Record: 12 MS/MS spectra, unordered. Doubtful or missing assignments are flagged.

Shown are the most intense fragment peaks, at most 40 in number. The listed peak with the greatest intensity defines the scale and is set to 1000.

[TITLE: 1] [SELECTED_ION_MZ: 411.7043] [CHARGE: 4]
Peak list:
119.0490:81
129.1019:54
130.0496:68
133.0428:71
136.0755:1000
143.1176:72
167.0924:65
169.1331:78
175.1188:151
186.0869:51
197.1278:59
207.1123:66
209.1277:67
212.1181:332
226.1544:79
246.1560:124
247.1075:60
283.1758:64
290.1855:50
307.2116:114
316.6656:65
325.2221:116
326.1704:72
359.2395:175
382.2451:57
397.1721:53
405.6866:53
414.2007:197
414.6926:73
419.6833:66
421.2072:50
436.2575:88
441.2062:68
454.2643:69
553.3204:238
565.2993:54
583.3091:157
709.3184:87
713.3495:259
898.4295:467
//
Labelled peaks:
ion	m/z
y1	175.12
y2	246.16
y3	359.24
y4	553.32
y5	713.35
y6^2	414.20
y7	898.43
b2	226.15
b3	325.22
b4	454.26
b5	583.31
y6-NH3^2	405.69
y7-NH3^2	441.21
b2-NH3	209.13
b3-H2O	307.21
b4-H2O	436.26
b5-H2O	565.30
internal-PV-CO	169.13
internal-AN	186.09
internal-PV	197.13
internal-PVE	326.17
imm C(cam)	133.04
imm Y	136.08
Best hit: KPVEEYANC(+57.02)H(+57.02)LAR
Posterior probability: 90%
Runners-up: n/a
Calculated mass: 1642.7886 Da
Protein: Serotransferrin (TF, P02787)
Organism: Homo sapiens

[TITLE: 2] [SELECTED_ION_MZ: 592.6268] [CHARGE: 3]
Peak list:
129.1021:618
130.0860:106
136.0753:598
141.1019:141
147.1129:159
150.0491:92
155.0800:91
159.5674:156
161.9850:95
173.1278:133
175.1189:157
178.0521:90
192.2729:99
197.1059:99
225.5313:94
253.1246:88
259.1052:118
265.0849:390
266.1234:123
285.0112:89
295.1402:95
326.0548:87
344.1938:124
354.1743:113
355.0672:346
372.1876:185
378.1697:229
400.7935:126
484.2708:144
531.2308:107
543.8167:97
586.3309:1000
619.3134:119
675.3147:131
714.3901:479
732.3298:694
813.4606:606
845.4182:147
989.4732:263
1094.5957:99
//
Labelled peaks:
ion	m/z
y1	175.12
y5	675.31
y6	732.33
y7	845.42
y9	989.47
b2	265.08
b3	378.17
b5	619.31
imm Y	136.08
Best hit: TM(+31.99)LLQPAGSLGSYSYR
Posterior probability: 85%
Runners-up: another sequence or form (prob. 15%)
Calculated mass: 1774.8560 Da
Protein: Prostaglandin-H2 D-isomerase (PTGDS, P41222)
Organism: Homo sapiens

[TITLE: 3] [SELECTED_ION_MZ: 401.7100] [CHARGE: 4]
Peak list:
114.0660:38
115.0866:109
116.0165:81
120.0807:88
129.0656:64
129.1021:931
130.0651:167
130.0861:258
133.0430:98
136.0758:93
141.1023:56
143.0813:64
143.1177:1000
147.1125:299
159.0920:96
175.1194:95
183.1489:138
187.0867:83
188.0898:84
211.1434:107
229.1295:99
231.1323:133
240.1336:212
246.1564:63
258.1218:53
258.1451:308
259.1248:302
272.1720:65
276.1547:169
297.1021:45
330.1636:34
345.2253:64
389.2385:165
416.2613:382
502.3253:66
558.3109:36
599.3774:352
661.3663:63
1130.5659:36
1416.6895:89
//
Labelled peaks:
ion	m/z
y1	147.11
y2	276.15
y3	389.24
y4	502.33
y5	599.38
y1-H2O	129.10
y1-NH3	130.09
y2-H2O	258.15
y2-NH3	259.12
y11-NH3	1416.69
b2-H2O^2	141.10
a1	143.12
internal-PL-CO	183.15
internal-PL	211.14
imm C(cam)	133.04
Best hit: (+57.02)-LKEC(+57.02)C(+57.02)EKPLLEK
Posterior probability: 30%
Runners-up: another sequence or form (prob. 70%)

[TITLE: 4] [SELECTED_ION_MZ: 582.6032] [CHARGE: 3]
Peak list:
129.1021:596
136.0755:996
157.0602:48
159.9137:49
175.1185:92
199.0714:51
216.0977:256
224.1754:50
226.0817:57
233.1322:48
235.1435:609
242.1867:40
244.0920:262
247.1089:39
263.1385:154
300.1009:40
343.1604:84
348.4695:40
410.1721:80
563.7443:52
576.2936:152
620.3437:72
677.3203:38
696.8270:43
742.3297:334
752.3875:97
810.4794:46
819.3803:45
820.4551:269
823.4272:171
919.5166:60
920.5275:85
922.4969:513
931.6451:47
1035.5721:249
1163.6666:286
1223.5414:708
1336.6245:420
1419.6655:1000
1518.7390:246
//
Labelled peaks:
ion	m/z
y1	175.12
y4	576.29
y6	819.38
y9^2	563.74
y10	1223.54
y11	1336.62
y12^2	742.33
b2	263.14
b3	410.17
y12-CH4SO	1419.67
y13-CH4SO	1518.74
a2	235.14
internal-QD-CO	216.10
internal-QD	244.09
internal-VM(+15.99)	247.11
imm Y	136.08
Best hit: YVM(+15.99)LPVADQDQC(+57.02)IR with a sodium ion in place of a proton (+21.982 Da); the site is not settled
Posterior probability: 90%
Runners-up: n/a
Protein: Haptoglobin (HP, P00738)
Organism: Homo sapiens

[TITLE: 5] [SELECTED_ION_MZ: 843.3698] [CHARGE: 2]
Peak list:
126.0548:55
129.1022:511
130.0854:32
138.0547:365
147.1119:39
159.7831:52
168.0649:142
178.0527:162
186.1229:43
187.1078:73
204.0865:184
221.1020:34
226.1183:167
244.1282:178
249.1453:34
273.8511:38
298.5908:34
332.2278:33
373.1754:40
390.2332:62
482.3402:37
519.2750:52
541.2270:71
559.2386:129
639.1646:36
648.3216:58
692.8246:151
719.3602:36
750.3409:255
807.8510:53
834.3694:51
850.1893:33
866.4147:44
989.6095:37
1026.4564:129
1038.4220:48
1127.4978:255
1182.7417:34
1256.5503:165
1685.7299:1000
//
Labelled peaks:
ion	m/z
y1	147.11
y3	390.23
y4	519.28
y5	648.32
y6	719.36
y7	866.41
y8	1026.46
y9	1127.50
y10	1256.55
y11^2	692.82
y12^2	750.34
y13^2	807.85
b5	559.24
b9	1038.42
y1-H2O	129.10
y1-NH3	130.09
b5-H2O	541.23
prec-H2O^2	834.37
prec	1685.73
Best hit: ADDKETC(+57.02)FAEEGK(+58.01)K
Posterior probability: 70%
Runners-up: another sequence or form (prob. 30%)

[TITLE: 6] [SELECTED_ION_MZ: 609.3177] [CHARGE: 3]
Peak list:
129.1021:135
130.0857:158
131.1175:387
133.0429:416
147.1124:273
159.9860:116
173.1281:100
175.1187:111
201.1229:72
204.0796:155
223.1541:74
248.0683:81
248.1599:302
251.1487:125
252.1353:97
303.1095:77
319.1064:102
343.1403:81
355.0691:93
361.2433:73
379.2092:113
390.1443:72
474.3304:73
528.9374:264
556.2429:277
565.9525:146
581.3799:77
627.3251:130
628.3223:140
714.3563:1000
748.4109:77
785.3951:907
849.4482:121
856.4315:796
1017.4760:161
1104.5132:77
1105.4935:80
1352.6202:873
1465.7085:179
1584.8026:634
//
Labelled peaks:
ion	m/z
y1	147.11
y2	248.16
y3	361.24
y4	474.33
y6	748.41
y7	849.45
y13	1584.80
y13^3	528.94
b3	379.21
b11	1352.62
b12	1465.71
y1-H2O	129.10
y1-NH3	130.09
Best hit: LQHLENELTHDIITK plus a sodium ion in place of a proton (+21.982 Da), site not determined
Posterior probability: 90%
Runners-up: n/a
Protein: Alpha-1-antitrypsin (SERPINA1, P01009)
Organism: Homo sapiens

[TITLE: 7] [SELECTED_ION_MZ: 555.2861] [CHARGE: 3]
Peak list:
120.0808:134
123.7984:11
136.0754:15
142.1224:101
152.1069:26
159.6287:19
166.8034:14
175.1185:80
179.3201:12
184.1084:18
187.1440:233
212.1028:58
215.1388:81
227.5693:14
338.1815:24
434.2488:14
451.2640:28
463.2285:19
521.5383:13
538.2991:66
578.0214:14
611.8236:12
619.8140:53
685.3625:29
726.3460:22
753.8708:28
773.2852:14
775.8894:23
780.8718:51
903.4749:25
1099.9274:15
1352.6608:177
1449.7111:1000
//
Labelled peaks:
ion	m/z
y1	175.12
y2	338.18
y3	451.26
y4	538.30
y5	685.36
y7	903.47
y10^2	619.81
y11	1352.66
y12	1449.71
y13^2	775.89
b2	215.14
a2	187.14
internal-PN-CO	184.11
internal-PN	212.10
imm F	120.08
imm Y	136.08
Best hit: ITPNLAEFAFSLYR with a sodium ion in place of a proton (+21.982 Da); the site is not settled
Posterior probability: 90%
Runners-up: n/a
Protein: Alpha-1-antitrypsin (SERPINA1, P01009)
Organism: Homo sapiens

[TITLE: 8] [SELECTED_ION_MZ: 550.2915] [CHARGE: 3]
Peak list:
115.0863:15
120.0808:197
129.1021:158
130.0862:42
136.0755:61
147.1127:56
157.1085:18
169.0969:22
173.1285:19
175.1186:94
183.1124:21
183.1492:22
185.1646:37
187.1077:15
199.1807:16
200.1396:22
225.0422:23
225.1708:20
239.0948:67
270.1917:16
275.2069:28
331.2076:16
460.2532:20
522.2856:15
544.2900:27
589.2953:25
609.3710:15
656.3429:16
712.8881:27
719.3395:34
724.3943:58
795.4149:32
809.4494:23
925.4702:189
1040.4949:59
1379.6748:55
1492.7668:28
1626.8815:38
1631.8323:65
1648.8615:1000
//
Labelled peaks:
ion	m/z
y1	175.12
y10	1040.49
y13	1379.67
y14	1492.77
b2	270.19
b5	609.37
b6	724.39
b9	925.47
y1-H2O	157.11
prec-H2O^3	544.29
prec	1648.86
Best hit: RIPIEDGSGEVVLSR + a sodium ion in place of a proton (+21.982 Da) (site open)
Posterior probability: 40%
Runners-up: another sequence or form (prob. 60%)

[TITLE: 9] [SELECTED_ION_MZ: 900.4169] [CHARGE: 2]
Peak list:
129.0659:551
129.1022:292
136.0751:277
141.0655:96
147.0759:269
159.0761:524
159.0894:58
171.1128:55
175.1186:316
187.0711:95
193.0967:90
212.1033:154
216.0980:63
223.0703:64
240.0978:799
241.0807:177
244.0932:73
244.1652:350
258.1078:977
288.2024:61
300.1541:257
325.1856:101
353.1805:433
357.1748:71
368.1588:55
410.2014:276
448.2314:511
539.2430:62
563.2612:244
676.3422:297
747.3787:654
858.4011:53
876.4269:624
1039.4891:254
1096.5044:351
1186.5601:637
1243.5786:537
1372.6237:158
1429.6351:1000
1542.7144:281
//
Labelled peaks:
ion	m/z
y1	175.12
y2	288.20
y3	448.23
y4	563.26
y5	676.34
y6	747.38
y7	876.43
y8	1039.49
y9	1186.56
y10	1372.62
y11	1429.64
y12	1542.71
b2	258.11
y7-H2O	858.40
b2-H2O	240.10
b2-NH3	241.08
b3-H2O	353.18
b4-H2O	410.20
internal-LG	171.11
internal-GE(+57.02)-CO	216.10
internal-GE(+57.02)	244.09
internal-ALD	300.15
internal-LGE(+57.02)	357.17
imm Y	136.08
Best hit: EQLGE(+57.02)FYEALDC(+57.02)LR
Posterior probability: 30%
Runners-up: another sequence or form (prob. 70%)

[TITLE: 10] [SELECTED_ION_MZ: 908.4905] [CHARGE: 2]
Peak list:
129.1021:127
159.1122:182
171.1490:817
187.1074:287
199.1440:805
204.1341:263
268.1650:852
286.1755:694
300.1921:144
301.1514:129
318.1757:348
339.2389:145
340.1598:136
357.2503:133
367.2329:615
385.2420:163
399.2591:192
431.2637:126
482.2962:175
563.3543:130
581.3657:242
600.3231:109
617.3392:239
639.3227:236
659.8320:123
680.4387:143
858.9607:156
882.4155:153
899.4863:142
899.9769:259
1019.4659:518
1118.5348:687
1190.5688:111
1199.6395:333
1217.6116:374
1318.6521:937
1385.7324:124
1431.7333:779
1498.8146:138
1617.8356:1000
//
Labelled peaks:
ion	m/z
y2	204.13
y3	318.18
y4	431.26
y5	617.34
y7	882.42
y8	1019.47
y9	1118.53
y10	1217.61
y11	1318.65
y11^2	659.83
y12	1431.73
y14	1617.84
y15^2	858.96
b2	199.14
b3	286.18
b4	385.24
b11	1199.64
b11^2	600.32
b12	1385.73
b13	1498.81
y1-H2O	129.10
y2-NH3	187.11
y3-NH3	301.15
b3-H2O	268.17
b4-H2O	367.23
b6-H2O	581.37
b7-H2O	680.44
a2	171.15
a4	357.25
prec-H2O^2	899.49
prec-NH3^2	899.98
internal-SVL	300.19
internal-VSVL	399.26
Best hit: VVSVLTVVHQDWLNGK with a sodium ion in place of a proton (+21.982 Da) (unlocalised)
Posterior probability: 90%
Runners-up: n/a
Protein: Immunoglobulin heavy constant gamma 2 (IGHG2, P01859)
Organism: Homo sapiens

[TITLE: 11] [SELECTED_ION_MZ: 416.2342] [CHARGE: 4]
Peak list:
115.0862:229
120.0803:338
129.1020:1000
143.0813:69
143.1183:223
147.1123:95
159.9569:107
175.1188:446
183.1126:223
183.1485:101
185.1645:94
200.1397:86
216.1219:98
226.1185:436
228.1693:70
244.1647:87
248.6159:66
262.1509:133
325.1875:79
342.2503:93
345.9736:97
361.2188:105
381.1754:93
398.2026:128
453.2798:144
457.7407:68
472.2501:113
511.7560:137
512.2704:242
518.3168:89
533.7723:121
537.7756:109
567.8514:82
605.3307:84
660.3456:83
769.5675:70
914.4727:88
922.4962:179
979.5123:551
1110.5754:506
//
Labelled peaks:
ion	m/z
y1	175.12
y2	262.15
y3	361.22
y8	922.50
y9^2	512.27
y10	1110.58
y11^2	605.33
b2	228.17
b4	453.28
y12-H2O^2	660.35
internal-VPQ	325.19
Best hit: KVPQVSTPTLVEVSR with a sodium ion in place of a proton (+21.982 Da) (unlocalised)
Posterior probability: 90%
Runners-up: n/a

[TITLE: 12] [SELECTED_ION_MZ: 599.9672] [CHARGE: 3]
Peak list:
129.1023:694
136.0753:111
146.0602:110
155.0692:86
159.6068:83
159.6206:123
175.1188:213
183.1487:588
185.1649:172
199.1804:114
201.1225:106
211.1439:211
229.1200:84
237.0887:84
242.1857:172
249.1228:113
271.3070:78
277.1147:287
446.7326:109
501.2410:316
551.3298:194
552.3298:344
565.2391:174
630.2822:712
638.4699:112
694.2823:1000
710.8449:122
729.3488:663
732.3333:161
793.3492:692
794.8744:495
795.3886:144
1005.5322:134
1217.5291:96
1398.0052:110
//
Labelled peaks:
ion	m/z
y1	175.12
y4	565.24
y5	694.28
y6	793.35
b2	242.19
b7^2	446.73
b8	1005.53
y4-CH4SO	501.24
y5-CH4SO	630.28
y6-CH4SO	729.35
Best hit: LKSW(+3.99)FEPLVEDM(+15.99)QR
Posterior probability: 85%
Runners-up: another sequence or form (prob. 15%)
Calculated mass: 1796.8767 Da
Protein: Apolipoprotein E (APOE, P02649)
Organism: Homo sapiens

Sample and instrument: Species of origin: Homo sapiens. The digesting enzyme was trypsin. Tandem mass spectra were obtained on Q Exactive. Note that fragments of known charge are reported as if singly charged.